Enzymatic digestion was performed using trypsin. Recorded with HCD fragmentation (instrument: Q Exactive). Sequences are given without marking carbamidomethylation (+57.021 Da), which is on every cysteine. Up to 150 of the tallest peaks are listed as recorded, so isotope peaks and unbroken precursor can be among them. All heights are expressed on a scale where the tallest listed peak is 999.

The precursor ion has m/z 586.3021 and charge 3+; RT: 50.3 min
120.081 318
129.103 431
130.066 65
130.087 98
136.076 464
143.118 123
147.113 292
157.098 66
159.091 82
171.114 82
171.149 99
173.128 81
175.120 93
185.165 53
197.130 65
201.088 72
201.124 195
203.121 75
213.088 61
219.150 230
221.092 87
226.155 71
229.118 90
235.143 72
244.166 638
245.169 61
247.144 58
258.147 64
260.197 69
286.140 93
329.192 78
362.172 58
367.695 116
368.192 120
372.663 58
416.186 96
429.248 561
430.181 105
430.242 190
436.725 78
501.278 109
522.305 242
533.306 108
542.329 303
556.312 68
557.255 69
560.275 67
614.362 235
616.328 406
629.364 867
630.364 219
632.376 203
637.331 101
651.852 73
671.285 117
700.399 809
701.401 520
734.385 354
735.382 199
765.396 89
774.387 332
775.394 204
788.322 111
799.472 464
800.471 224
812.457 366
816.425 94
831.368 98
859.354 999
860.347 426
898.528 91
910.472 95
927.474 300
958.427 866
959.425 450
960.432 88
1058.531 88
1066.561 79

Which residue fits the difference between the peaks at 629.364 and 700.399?
Spacing 71.035 -> alanine (A), residue mass 71.037.

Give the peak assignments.
129.103 → y1-H2O+
130.087 → y1-NH3+
136.076 → imm(Y)
143.118 → AV-CO internal
147.113 → y1+
171.114 → AV internal
201.124 → a2+
226.155 → y2-H2O+
229.118 → b2+
244.166 → y2+
245.169 → y2+ 13C
258.147 → VAS internal
429.248 → y5+
430.181 → b8++
542.329 → y6+
629.364 → y7+
630.364 → y7+ 13C
700.399 → y8+
701.401 → y8+ 13C
788.322 → b7+
799.472 → y9+
800.471 → y9+ 13C
831.368 → a8+
859.354 → b8+
898.528 → y10+
958.427 → b9+
959.425 → b9+ 13C
960.432 → b9+ 13C2

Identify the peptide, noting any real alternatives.
VEHDGSYAVVASLGGAPK
Probability correct: 99%

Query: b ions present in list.
b2, b7, b8 and b9.

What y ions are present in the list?
y1, y2, y5, y6, y7, y8, y9 and y10.

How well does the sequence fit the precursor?
Calculated m/z: 586.3003; error: +3.0 ppm.